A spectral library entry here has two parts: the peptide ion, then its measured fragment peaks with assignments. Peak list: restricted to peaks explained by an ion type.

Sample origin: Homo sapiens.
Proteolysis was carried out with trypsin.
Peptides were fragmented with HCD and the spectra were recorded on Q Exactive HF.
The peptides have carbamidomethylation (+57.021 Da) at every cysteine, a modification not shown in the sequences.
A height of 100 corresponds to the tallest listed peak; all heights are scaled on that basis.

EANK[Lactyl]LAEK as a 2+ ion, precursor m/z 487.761
201.087 17 b2
258.145 57 y2-H2O
276.155 49 y2
297.120 37 b3-H2O
315.168 46 NK[Lactyl] internal
347.193 100 y3
385.245 5 K[Lactyl]LA internal
386.203 8 ANK[Lactyl] internal
428.250 13 NK[Lactyl]L internal
460.277 98 y4
497.236 83 b4-H2O
499.291 6 ANK[Lactyl]L internal
660.393 44 y5
757.413 14 y6-NH3
774.438 36 y6
845.475 9 y7
Confidence in the match: 90%